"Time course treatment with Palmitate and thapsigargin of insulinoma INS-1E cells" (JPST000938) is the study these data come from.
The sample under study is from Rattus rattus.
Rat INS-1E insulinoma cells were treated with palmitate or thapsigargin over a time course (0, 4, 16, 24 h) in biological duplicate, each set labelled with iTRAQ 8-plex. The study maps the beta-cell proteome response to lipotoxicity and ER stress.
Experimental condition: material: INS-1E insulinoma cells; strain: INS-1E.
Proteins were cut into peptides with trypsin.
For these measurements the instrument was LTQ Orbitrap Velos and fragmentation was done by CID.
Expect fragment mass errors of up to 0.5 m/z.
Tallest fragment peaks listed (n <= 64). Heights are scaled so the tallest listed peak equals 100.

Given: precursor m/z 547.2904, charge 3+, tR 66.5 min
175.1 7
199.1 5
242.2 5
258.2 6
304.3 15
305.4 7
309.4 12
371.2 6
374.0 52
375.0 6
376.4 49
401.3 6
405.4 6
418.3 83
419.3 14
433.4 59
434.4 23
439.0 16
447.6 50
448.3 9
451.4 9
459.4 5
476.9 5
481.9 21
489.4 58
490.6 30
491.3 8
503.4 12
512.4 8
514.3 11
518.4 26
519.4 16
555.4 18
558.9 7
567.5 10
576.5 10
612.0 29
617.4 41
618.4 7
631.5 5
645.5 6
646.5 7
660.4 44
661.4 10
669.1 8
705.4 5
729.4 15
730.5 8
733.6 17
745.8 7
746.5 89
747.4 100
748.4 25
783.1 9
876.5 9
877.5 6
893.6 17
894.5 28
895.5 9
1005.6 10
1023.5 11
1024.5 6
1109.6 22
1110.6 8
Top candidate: (+304.21)-ALQEFSELNER
Assignment confidence: 99%
Modifications: an iTRAQ 8-plex tag on the N-terminus; Theoretical neutral mass: 1638.8520 Da; Mass error: -1.6 ppm; Intensity explained: 76%; Backbone bonds with an ion: 10 of 10; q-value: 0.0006; Order taken from the database: none
What each peak is:
175.1 7 y(1)
199.1 5 ?
242.2 5 ?
258.2 6 ?
304.3 15 y(2)
305.4 7 ?
309.4 12 b(3)(2+)
371.2 6 ?
374.0 52 b(4)(2+) or y(6)(2+)
375.0 6 ?
376.4 49 b(1)
401.3 6 y(3)-17
405.4 6 ?
418.3 83 y(3)
419.3 14 y(3) 13C
433.4 59 ?
434.4 23 ?
439.0 16 ?
447.6 50 b(5)(2+)
448.3 9 ?
451.4 9 ?
459.4 5 ?
476.9 5 ?
481.9 21 b(6)-18(2+)
489.4 58 b(2)
490.6 30 ?
491.3 8 ?
503.4 12 y(8)-18(2+)
512.4 8 y(8)(2+)
514.3 11 y(4)-17
518.4 26 ?
519.4 16 ?
555.4 18 b(7)(2+)
558.9 7 ?
567.5 10 y(9)-18(2+)
576.5 10 y(9)(2+)
612.0 29 b(8)(2+)
617.4 41 b(3)
618.4 7 b(3) 13C
631.5 5 ?
645.5 6 ?
646.5 7 ?
660.4 44 y(5)
661.4 10 y(5) 13C
669.1 8 b(9)(2+)
705.4 5 ?
729.4 15 y(6)-18 or b(4)-17
730.5 8 ?
733.6 17 b(10)(2+)
745.8 7 ?
746.5 89 b(4)
747.4 100 y(6)
748.4 25 y(6) 13C
783.1 9 ?
876.5 9 y(7)-18 or b(5)-17
877.5 6 ?
893.6 17 b(5)
894.5 28 y(7)
895.5 9 y(7) 13C
1005.6 10 y(8)-18
1023.5 11 y(8)
1024.5 6 y(8) 13C
1109.6 22 b(7)
1110.6 8 b(7) 13C